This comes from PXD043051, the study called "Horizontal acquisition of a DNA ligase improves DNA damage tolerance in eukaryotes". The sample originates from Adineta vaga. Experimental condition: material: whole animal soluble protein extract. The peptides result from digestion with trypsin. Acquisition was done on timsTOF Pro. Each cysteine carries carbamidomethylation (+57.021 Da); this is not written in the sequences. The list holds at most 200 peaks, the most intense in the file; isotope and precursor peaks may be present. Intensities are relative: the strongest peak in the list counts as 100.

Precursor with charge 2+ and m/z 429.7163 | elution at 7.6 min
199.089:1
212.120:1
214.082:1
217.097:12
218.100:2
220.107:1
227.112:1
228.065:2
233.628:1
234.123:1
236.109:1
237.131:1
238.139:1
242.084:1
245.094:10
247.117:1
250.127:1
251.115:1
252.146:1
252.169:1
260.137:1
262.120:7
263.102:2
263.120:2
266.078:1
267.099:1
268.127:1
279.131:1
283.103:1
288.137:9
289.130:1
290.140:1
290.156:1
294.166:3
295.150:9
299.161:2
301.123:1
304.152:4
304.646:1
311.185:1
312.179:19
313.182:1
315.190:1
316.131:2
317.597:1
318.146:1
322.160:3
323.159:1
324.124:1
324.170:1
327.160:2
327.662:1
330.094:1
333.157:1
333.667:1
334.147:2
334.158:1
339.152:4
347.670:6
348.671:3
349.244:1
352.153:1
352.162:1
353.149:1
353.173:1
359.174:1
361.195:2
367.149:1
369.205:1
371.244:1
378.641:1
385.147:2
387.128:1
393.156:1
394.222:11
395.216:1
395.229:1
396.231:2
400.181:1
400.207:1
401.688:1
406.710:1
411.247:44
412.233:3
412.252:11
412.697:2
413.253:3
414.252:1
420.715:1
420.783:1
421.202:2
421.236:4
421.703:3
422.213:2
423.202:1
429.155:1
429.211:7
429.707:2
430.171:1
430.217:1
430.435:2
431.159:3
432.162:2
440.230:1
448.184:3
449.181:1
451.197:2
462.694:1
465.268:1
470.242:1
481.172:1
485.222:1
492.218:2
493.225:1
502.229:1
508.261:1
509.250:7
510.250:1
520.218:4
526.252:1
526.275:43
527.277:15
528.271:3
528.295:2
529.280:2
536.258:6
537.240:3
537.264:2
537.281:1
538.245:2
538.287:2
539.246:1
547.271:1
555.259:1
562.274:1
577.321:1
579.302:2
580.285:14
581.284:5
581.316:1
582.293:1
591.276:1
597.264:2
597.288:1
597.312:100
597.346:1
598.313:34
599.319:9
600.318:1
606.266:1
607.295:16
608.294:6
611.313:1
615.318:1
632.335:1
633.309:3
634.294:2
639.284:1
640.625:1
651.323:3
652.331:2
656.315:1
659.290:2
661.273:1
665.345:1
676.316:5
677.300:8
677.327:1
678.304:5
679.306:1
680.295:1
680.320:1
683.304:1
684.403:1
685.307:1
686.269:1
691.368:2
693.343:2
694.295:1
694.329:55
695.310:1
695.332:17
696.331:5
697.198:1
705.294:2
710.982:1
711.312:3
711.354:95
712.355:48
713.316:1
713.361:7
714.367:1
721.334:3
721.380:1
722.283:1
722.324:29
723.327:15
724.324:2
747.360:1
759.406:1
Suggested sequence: FNADVHR
Estimated probability: 0.99
Formula: C37H55N13O11
Monoisotopic mass: 857.4144 Da
Matched intensity: 65%
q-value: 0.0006
Explained peaks: a2 at 234.123 | b2-NH3 at 245.094 | b2 at 262.120 | b2 isotope at 263.120 | y5-H2O 2+ at 290.156 | y2-H2O at 294.166 | y2-NH3 at 295.150 | y5 2+ at 299.161 | y2 at 312.179 | y2 isotope at 313.182 | b3-NH3 at 316.131 | b3 at 333.157 | b6-NH3 2+ at 334.147 | y6-NH3 2+ at 347.670 | int(DVH) at 352.162 | y3-NH3 at 394.222 | y3-NH3 isotope at 395.229 | int(NADV) at 400.181 | y3 at 411.247 | y3 isotope at 412.252 | y3 2nd isotope at 413.253 | y3 3rd isotope at 414.252 | precursor-H2O 2+ at 420.715 | precursor-NH3 2+ at 421.202 | int(ADVH) at 423.202 | b4 at 448.184 | y4-H2O at 508.261 | y4-NH3 at 509.250 | y4-NH3 isotope at 510.250 | y4 at 526.275 | y4 isotope at 527.277 | y5-H2O at 579.302 | y5-NH3 at 580.285 | y5-NH3 isotope at 581.284 | y5-NH3 2nd isotope at 582.293 | y5 at 597.312 | y5 isotope at 598.313 | y5 2nd isotope at 599.319 | y5 3rd isotope at 600.318 | y6-H2O at 693.343 | y6-NH3 at 694.329 | y6-NH3 isotope at 695.332 | y6-NH3 2nd isotope at 696.331 | y6 at 711.354 | y6 isotope at 712.355 | y6 2nd isotope at 713.361 | y6 3rd isotope at 714.367